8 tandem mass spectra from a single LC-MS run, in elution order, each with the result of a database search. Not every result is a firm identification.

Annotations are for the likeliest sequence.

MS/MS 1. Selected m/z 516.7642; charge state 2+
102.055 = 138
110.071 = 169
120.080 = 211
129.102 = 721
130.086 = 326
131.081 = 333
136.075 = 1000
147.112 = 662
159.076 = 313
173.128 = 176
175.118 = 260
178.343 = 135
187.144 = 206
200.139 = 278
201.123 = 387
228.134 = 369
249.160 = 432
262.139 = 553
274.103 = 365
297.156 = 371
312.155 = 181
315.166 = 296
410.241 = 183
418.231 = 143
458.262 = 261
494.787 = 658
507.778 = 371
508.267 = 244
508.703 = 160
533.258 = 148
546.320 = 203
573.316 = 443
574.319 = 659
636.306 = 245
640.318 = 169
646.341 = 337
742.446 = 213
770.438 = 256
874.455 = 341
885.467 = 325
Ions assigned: -
Proposed sequence: unknown
Neutral mass: 1031.514 Da

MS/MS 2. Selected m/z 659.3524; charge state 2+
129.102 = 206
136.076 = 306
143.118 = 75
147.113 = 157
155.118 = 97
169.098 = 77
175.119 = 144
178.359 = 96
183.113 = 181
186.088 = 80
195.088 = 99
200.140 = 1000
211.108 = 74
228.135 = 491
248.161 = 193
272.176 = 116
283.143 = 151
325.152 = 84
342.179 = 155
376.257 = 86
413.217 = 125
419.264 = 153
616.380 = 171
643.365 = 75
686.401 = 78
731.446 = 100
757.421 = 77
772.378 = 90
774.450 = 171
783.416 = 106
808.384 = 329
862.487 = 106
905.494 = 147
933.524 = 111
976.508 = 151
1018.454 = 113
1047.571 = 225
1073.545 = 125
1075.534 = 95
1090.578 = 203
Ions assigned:
y1 +R	175.12
y8	905.49
y10 +NA	1090.58
b2 +IN	228.14
b3 +N	342.18
b4 +A	413.22
y10-NH3	1073.55
b2-NH3	211.11
b3-NH3	325.15
a2	200.14
int. NA	186.09
Proposed sequence: INNALAQAM(ox)ISR (prob. 0.60); else another sequence or form (prob. 0.40)
Neutral mass: 1316.690 Da

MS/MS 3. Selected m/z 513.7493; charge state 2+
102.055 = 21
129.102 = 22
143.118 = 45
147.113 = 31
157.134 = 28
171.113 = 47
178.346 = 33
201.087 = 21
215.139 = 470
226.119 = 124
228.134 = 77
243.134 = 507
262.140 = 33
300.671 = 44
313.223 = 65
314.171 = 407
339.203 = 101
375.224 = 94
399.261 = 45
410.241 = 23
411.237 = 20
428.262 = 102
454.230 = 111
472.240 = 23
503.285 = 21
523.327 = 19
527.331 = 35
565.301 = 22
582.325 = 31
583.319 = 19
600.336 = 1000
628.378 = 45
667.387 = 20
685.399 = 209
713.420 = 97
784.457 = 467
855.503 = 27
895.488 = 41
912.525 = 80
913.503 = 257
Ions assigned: -
Proposed sequence: no reliable match
Neutral mass: 1025.484 Da
Part of the spectrum fits: IEAIPQIDK [z=2] - y1 147.11, b2 243.13, y2 262.14, b3 314.17, y3 375.22, y4 503.29, y5 600.34, y6 713.42, y7 784.46, y8 913.50

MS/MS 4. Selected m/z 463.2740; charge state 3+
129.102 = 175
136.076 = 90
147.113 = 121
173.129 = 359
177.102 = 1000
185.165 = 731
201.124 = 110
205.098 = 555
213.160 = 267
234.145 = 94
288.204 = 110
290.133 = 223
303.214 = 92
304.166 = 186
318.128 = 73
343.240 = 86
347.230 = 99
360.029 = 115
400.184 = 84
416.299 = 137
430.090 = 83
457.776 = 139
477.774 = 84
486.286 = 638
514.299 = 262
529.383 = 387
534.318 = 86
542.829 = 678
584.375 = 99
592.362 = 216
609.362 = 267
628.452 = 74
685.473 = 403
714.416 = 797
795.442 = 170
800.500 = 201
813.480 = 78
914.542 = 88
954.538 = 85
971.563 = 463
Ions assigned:
y1 +K	147.11
y2 +R	303.21
y3 +L	416.30
b6	714.42
y1-H2O	129.10
Proposed sequence: FTLRVPEELRK (prob. 0.30); else another sequence or form (prob. 0.70)
Neutral mass: 1386.800 Da

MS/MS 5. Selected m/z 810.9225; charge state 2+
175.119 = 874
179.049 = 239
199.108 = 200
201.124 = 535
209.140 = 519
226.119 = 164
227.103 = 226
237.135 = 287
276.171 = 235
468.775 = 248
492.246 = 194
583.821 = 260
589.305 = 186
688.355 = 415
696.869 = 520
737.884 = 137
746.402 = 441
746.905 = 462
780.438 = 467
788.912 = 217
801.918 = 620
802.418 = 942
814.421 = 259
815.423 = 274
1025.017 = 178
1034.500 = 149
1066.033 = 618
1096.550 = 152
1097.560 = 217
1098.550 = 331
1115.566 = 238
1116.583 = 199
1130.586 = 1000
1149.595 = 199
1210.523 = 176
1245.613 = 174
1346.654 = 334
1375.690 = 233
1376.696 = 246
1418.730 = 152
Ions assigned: -
Proposed sequence: not identified
Neutral mass: 1619.830 Da

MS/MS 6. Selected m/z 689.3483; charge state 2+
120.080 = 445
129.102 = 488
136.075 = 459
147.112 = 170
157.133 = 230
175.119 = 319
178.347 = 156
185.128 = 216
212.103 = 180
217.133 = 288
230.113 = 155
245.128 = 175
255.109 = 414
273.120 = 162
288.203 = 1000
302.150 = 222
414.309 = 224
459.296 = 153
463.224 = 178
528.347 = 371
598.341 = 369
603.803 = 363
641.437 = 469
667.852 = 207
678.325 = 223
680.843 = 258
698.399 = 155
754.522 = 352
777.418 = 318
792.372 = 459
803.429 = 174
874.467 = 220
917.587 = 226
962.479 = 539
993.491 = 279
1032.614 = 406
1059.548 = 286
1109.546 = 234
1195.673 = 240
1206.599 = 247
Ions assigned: -
Proposed sequence: no reliable match
Neutral mass: 1376.682 Da

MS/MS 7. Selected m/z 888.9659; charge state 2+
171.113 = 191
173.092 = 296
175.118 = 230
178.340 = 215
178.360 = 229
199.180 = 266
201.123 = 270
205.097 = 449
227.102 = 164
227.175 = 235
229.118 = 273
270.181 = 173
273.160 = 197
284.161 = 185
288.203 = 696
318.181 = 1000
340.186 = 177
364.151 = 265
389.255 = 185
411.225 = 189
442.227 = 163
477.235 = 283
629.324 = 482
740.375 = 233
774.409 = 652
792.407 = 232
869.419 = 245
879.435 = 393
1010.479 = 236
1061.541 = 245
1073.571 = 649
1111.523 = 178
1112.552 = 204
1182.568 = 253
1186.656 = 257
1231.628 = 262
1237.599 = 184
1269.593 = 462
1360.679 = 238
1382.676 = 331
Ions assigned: -
Proposed sequence: unidentified
Neutral mass: 1775.917 Da

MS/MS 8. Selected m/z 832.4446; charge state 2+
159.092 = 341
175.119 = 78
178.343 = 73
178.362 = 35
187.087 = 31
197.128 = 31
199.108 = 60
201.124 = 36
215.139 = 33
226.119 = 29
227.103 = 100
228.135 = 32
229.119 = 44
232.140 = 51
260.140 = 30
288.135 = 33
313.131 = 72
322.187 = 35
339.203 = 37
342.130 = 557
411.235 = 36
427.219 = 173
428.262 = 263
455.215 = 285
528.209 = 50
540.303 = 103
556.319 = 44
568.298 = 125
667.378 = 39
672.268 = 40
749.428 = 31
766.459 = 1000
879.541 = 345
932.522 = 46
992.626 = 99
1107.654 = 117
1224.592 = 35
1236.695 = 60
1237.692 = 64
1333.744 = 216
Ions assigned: -
Proposed sequence: unassigned
Neutral mass: 1662.875 Da

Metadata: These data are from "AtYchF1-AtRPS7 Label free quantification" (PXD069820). The sample was prepared from Arabidopsis thaliana. Label-free proteomics of Arabidopsis seedlings overexpressing AtYchF1 or AtRPS7 in their respective knockdown mutant backgrounds. Lines expressing interaction-deficient mutant forms are included to assess the functional significance of the YchF1–RPS7 interaction, with Columbia wild type as a control. Total protein from 11-day-old whole seedlings, chloroform-methanol precipitation, urea lysis, DTT/iodoacetamide, overnight tryptic digestion, C18 desalting; label-free LC-MS/MS on an Orbitrap Fusion Lumos. Recorded for this sample: material: whole seedlings; time: 11 days old. Enzymatic digestion was performed using trypsin. Instrument = Orbitrap Fusion Lumos; fragmentation = HCD.